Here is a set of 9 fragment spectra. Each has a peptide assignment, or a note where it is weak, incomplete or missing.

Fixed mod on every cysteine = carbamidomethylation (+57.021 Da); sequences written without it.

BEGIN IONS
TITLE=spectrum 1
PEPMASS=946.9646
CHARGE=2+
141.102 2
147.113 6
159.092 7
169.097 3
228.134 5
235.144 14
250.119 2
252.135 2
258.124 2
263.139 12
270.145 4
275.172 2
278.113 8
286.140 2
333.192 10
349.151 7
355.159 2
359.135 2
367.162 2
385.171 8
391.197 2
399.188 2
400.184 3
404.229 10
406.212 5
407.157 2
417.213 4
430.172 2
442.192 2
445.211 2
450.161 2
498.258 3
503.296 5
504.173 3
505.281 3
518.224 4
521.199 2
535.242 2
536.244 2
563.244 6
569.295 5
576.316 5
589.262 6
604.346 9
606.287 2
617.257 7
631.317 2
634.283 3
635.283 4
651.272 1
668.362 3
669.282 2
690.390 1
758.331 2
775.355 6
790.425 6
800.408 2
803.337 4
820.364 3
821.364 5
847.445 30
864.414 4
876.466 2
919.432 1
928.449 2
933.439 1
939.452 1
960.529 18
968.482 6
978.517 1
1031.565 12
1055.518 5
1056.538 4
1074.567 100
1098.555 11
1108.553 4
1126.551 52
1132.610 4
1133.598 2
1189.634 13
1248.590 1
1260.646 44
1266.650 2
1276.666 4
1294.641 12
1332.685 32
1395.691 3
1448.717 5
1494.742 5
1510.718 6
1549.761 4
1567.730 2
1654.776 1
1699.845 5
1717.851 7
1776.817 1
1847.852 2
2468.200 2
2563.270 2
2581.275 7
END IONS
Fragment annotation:
- y1 +K, 147.113
- y3 +GA, 275.172
- y4 +M, 406.212
- y5 +V, 505.281
- y6 +A, 576.316
- b3 +GDI, 286.140
- b4 +N, 400.184
- b5 +Y, 563.244
- b6 +A, 634.283
- b7 +W, 820.364
- y11-NH3, 1056.538
- b6-NH3, 617.257
- b7-NH3, 803.337
- a6, 606.287
- immonium W, 159.092
Likeliest peptide: GDINYAWPTAEVAVMGAK (confidence 90%)

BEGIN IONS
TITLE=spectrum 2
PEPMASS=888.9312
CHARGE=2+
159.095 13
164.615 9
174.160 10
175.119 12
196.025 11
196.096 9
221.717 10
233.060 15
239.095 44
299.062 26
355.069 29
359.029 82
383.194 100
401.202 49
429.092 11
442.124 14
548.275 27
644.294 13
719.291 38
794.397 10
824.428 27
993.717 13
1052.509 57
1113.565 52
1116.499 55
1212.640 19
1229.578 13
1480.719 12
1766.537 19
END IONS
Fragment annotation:
- y1 +R, 175.119
- y6, 644.294
- y11, 1116.499
- y12 +I, 1229.578
- b4, 401.202
- b5 +F, 548.275
- y11-CH4SO, 1052.509
- b4-H2O, 383.194
Likeliest peptide: [Acetyl]-SLTGFIGLGNMGGHM[Oxidation]AR (confidence 85%)

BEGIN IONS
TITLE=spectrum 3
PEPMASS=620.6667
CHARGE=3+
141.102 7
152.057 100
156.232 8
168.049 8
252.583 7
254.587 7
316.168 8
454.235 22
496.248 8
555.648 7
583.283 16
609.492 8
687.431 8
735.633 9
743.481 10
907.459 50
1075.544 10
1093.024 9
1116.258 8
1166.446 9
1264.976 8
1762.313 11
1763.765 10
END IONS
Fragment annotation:
- y4, 496.248
- y5 +S, 583.283
- y8 +PNL, 907.459
- y8++, 454.235
- y10 +PA, 1075.544
Likeliest peptide: LGDVVSITPAPNLSYGTR (confidence 60%)

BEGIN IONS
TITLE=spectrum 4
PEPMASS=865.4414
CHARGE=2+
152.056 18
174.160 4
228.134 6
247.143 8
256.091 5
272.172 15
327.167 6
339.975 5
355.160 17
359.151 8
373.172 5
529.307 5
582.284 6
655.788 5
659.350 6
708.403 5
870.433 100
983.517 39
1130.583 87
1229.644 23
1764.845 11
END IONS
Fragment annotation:
- y2 +PR, 272.172
- y5 +SAV, 529.307
- y8 +PDE, 870.433
- y9 +L, 983.517
- y10 +F, 1130.583
- y11 +V, 1229.644
- b4, 373.172
- b3-H2O, 256.091
- b4-H2O, 355.160
- b6-H2O, 582.284
- int. VQ, 228.134
- int. VF, 247.143
Likeliest peptide: EGSVQVFLPDESAVPR (confidence 90%)

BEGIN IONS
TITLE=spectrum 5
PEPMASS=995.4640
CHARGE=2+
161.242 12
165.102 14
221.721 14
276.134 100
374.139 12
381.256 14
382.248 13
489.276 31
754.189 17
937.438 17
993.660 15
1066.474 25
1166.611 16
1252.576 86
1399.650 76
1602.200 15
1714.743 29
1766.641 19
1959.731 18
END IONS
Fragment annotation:
- y4, 489.276
- y8, 937.438
- y9 +E, 1066.474
- y11 +SV, 1252.576
- y12 +F, 1399.650
- b2 +FQ, 276.134
Likeliest peptide: FQSDIFSVEDFADLSNR (confidence 90%)

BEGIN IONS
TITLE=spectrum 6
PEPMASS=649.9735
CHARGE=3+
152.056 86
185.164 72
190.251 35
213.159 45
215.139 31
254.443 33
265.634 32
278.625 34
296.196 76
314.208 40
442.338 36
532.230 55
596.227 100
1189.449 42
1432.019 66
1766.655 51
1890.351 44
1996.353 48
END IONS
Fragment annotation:
- y5, 596.227
- b2 +IT, 215.139
- b3 +V, 314.208
- y5-CH4SO, 532.230
- b3-H2O, 296.196
Likeliest peptide: ITVLVGGSYGAGNYGM[Oxidation]CGR (confidence 60%)

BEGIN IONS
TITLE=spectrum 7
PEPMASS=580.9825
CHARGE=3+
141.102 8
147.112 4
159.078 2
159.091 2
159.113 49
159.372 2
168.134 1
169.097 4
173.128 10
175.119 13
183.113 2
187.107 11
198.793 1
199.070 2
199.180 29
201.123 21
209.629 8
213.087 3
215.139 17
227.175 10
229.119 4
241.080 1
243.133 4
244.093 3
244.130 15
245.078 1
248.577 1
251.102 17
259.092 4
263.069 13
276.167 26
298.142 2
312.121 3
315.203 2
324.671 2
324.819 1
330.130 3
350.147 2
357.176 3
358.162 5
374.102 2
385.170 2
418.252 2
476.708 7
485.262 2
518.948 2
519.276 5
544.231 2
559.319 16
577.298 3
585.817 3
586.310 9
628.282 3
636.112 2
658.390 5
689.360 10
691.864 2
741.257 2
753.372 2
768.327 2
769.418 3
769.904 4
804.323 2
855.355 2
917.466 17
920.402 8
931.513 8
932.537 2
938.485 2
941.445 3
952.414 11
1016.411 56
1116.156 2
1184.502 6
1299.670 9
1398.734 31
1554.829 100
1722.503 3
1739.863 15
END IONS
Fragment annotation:
- y1 +R, 175.119
- y3 +SR, 418.252
- y3++, 209.629
- y10++, 585.817
- y11 +E, 1299.670
- y12 +V, 1398.734
- y14 +GV, 1554.829
- y14+++, 518.948
- b2 +SV, 187.107
- b3 +G, 244.130
- y8-NH3, 917.466
- y10-NH3++, 577.298
- b2-H2O, 169.097
- a2, 159.113
Likeliest peptide: SVGVVEHVTSLTNSRR (confidence 90%)

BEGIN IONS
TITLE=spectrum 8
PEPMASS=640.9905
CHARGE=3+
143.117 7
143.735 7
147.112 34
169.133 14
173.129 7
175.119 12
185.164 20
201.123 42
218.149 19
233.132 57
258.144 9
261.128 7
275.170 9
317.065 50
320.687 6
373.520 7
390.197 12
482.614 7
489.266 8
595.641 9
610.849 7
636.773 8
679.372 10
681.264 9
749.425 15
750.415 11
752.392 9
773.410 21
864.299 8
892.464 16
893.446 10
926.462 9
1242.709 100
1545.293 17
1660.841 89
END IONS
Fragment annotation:
- y1 +K, 147.112
- y2 +A, 218.149
- y11, 1242.709
- y12++ +D, 679.372
- y14++ +ST, 773.410
- y15 +D, 1660.841
- b2 +M[Oxidation]I, 261.128
- y2-NH3, 201.123
- a2, 233.132
Likeliest peptide: M[Oxidation]IDSTDPERSILDTIAK (confidence 90%)

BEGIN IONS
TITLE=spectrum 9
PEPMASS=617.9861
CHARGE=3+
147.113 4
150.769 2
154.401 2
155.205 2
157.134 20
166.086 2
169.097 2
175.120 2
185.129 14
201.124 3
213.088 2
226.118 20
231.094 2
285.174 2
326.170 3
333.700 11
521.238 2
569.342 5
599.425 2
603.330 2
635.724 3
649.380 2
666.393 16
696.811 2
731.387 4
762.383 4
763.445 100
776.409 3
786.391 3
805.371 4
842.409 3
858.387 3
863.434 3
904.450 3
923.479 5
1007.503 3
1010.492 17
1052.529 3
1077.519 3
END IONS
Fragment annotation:
- y1 +R, 175.120
- y5, 569.342
- y5++, 285.174
- y6 +P, 666.393
- y6++, 333.700
- y7 +P, 763.445
- b2 +ET, 231.094
- b2-H2O, 213.088
- b3-H2O, 326.170
- b9-H2O, 858.387
- int. LA-CO, 157.134
- int. AP, 169.097
- int. LA, 185.129
- int. IS, 201.124
Likeliest peptide: ETLASTSDAAAAPPPPISR (confidence 90%)

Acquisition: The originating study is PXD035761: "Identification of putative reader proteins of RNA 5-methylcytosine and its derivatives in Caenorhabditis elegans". The biological material was derived from Caenorhabditis elegans. The protease used was trypsin. Measured on Q Exactive. The software merged each recognised isotope cluster into one peak at charge 1.